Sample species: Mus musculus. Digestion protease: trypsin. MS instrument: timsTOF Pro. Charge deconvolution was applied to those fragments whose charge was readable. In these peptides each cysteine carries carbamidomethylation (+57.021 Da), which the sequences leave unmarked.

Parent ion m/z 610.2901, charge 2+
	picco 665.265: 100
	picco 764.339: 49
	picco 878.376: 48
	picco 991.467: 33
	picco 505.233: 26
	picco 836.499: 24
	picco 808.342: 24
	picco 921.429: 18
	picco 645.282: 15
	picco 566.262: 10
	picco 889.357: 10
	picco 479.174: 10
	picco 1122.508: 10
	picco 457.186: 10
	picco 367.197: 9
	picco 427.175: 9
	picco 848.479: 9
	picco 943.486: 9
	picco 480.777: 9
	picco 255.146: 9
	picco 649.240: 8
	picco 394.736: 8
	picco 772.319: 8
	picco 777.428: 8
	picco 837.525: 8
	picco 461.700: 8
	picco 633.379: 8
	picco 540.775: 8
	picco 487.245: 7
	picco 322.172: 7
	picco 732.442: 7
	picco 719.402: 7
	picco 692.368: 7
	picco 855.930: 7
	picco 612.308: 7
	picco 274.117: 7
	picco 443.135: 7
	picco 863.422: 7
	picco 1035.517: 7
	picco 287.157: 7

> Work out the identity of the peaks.
y4 (505.23); y5 +C (665.27); y6 +V (764.34); y7 +N (878.38); y8 +I (991.47)

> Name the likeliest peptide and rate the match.
EVINVCSDQR 99%

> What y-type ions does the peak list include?
y4, y5, y6, y7 and y8.